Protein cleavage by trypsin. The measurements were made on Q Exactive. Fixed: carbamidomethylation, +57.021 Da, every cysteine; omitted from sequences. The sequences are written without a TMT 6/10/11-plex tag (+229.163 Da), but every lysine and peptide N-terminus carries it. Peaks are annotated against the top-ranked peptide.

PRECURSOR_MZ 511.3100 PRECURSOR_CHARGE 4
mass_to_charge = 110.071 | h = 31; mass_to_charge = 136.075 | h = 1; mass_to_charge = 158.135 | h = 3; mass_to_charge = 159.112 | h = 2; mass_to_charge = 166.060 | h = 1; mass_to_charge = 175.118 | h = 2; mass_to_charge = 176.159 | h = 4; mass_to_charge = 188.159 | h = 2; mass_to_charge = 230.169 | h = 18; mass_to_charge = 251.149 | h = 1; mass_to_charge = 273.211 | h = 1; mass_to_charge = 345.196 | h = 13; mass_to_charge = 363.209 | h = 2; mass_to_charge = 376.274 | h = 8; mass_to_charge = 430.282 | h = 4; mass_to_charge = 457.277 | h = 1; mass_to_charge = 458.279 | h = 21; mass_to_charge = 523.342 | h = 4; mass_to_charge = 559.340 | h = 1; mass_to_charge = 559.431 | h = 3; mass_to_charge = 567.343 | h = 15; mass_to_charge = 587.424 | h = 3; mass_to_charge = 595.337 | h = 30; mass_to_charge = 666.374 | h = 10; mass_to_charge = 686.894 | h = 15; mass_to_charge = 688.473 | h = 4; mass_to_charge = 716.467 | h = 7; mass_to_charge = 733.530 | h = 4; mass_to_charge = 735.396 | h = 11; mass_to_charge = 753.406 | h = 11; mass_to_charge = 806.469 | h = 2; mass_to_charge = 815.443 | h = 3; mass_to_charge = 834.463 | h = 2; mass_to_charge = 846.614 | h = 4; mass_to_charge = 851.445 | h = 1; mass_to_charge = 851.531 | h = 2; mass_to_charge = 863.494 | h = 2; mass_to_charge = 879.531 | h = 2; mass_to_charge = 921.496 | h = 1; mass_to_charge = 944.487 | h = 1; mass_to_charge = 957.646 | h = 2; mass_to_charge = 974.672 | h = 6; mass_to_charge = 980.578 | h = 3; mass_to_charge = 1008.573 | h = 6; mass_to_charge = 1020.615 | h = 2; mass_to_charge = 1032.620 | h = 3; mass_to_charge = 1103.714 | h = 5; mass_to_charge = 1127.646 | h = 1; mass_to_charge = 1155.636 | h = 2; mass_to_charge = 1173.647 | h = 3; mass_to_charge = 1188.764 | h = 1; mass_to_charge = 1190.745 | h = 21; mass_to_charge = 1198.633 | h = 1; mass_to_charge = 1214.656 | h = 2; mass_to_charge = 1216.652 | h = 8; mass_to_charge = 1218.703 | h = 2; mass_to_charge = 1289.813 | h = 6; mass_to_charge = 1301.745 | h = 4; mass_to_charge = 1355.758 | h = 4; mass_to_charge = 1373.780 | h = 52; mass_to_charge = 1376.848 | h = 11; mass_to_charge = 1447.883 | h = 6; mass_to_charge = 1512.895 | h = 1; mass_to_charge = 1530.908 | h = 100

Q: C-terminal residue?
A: Lysine [K].

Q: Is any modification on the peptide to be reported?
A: None to report.

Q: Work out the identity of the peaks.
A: 376.274 y1 +K; 733.530 y2 +K; 846.614 y3 +I; 974.672 y4 +Q; 1103.714 y5 +E; 1190.745 y6 +S; 1289.813 y7 +V; 1376.848 y8 +S; 1447.883 y9 +A; 345.196 b1 +D; 458.279 b2 +I; 595.337 b3 +H; 666.374 b4 +A; 753.406 b5 +S; 957.646 y4-NH3; 735.396 b5-H2O; 834.463 b6-H2O; 921.496 b7-H2O; 430.282 a2; 567.343 a3; 251.149 internal IH; 110.071 imm(H); 230.169 whole tag

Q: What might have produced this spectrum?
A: DIHASVSEQIKK (99%)

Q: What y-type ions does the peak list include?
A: y1, y2, y3, y4, y5, y6, y7, y8 and y9.

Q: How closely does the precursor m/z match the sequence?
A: Calculated m/z: 511.3108; error: -1.5 ppm.

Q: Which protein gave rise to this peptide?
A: Protein kinase domain-containing protein (NEMVEDRAFT_v1g120257, A7SJ85), residues 282 to 293.

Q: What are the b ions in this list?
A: b1, b2, b3, b4 and b5.